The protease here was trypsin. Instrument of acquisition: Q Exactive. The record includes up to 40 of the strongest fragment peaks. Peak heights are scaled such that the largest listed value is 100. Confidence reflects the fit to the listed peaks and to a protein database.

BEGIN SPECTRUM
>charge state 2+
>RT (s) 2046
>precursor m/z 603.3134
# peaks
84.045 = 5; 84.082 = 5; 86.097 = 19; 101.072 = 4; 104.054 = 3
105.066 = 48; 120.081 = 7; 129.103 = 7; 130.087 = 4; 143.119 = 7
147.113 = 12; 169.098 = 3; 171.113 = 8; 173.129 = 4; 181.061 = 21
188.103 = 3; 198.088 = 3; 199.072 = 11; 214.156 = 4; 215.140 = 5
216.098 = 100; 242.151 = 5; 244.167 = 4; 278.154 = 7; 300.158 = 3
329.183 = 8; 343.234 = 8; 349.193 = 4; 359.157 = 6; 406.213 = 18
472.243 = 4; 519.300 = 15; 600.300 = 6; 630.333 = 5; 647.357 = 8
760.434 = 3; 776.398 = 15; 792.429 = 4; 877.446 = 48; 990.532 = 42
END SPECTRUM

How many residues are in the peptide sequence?
11 residues in total.

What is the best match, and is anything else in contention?
  SQITEQLGAMK | 0.99

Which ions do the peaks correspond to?
imm E-H2O (84.045), imm K-NH3 (84.082), imm L/I (86.097), imm Q (101.072), imm M (104.054), y1-H2O (129.103), y1-NH3 (130.087), LG-CO internal (143.119), y1 (147.113), LG internal (171.113), a2 (188.103), b2-H2O (198.088), b2-NH3 (199.072), QI-CO internal (214.156), IT internal (215.140), b2 (216.098), QI internal (242.151), y2 (278.154), b3 (329.183), y3 (349.193), TEQ internal (359.157), y4 (406.213), QITE internal (472.243), y5 (519.300), y6-NH3 (630.333), y6 (647.357), y7 (776.398), y8 (877.446), y9 (990.532)

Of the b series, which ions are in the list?
b2 and b3.